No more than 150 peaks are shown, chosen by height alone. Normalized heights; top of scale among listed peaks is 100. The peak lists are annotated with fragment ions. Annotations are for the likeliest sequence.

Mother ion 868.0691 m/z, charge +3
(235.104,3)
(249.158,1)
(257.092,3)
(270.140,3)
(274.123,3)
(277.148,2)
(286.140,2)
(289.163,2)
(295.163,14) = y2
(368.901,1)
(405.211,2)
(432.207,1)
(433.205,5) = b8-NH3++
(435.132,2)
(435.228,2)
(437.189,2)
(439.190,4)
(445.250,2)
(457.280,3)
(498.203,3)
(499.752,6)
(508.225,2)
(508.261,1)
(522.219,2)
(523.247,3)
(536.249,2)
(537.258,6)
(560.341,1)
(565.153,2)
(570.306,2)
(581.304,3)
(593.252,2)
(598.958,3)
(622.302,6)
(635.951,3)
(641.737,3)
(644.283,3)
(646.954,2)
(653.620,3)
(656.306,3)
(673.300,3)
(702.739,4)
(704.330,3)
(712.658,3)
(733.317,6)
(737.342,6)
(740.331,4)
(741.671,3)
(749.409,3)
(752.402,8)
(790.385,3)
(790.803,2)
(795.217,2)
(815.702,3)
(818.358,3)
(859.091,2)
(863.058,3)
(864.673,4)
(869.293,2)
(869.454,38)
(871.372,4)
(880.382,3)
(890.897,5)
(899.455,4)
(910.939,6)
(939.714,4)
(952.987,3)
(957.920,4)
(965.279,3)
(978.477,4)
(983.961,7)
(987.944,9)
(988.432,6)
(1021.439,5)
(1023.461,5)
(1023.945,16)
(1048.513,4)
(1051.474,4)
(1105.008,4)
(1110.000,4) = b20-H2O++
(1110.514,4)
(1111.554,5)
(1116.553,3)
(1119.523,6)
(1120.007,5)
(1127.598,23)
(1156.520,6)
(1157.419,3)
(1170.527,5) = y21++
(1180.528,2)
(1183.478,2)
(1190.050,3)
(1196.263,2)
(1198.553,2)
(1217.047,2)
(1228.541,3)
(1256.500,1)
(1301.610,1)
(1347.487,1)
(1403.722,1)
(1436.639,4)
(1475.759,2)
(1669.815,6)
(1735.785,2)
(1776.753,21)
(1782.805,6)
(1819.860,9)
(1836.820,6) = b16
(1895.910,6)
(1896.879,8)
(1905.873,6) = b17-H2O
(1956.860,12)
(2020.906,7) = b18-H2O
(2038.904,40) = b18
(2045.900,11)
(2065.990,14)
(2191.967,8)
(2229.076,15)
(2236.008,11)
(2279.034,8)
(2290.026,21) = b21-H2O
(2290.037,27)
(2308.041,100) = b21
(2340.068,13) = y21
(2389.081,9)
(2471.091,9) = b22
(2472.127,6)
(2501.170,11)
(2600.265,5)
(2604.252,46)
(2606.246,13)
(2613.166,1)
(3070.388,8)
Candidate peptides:
1) VYPGIQSHVHIENC[Carbamidomethyl]DSSDPTAYL, probability 60%

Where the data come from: The sample is from Homo sapiens. Proteins were cut into peptides with trypsin. Instrument used: timsTOF Pro. The peak lists were processed by MaxQuant, which moves fragments of known charge to their 1+ m/z.